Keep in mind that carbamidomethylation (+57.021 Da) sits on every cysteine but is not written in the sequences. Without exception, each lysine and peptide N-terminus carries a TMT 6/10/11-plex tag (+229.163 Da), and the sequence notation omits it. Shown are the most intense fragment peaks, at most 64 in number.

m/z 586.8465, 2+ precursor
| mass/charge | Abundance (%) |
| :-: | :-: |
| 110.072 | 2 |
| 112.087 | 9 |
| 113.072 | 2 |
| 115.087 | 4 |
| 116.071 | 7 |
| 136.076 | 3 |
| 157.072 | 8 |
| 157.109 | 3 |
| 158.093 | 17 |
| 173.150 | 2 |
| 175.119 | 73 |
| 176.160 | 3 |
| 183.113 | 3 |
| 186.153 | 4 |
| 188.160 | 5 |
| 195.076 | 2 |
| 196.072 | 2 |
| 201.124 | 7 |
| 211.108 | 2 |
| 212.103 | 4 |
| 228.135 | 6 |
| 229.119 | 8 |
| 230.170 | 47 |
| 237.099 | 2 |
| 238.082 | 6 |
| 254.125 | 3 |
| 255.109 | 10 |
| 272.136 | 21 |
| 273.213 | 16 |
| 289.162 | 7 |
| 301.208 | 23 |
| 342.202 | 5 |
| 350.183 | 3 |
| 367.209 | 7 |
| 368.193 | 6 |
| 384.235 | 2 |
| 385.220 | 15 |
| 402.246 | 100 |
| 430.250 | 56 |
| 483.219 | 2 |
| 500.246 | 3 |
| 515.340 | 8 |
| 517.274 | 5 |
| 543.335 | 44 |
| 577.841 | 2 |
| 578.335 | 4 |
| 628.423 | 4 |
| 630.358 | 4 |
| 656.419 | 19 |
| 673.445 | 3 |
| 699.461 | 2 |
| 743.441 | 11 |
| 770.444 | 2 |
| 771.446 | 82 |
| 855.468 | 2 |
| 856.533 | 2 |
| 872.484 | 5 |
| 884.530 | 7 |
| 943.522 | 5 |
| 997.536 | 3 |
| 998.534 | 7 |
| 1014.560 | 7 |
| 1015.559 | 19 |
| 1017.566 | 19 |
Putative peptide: AELLDLNR
Estimated confidence: 0.99
Molecular formula: C48[13C]4H90N13[15N]O16
Calculated monoisotopic mass: 1171.6764 Da
Bonds covered: 7 of 7
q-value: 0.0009
Order not shown by the fragments: none
Ions assigned: 112.09 (immonium R-NH3), 157.11 (y1-H2O), 158.09 (y1-NH3), 175.12 (y1), 201.12 (int LD-CO), 228.14 (int LN), 229.12 (int LD), 230.17 (tag ion), 272.14 (y2-NH3), 273.21 (a1), 289.16 (y2), 301.21 (b1), 342.20 (int LLD), 384.24 (y3-H2O), 385.22 (y3-NH3), 402.25 (y3), 430.25 (b2), 500.25 (y4-NH3), 515.34 (a3), 517.27 (y4), 543.34 (b3), 577.84 (precursor-H2O++), 578.34 (precursor-NH3++), 628.42 (a4), 630.36 (y5), 656.42 (b4), 743.44 (y6), 771.45 (b5), 856.53 (a6), 872.48 (y7), 884.53 (b6)

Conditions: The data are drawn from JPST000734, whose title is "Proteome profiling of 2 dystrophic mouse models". Species sampled: Mus musculus. Sample details: strain: C57BL/6 background; material: tibialis anterior muscle; health: mixed: healthy and Duchenne muscular dystrophy models; time: 16 weeks of age; multiplexed genotypes: wild type, mdx, mdx52 (3 mice each); fraction: IEF fraction 33. Digestion protease: trypsin. The spectra come from Q Exactive, and fragmentation was by HCD.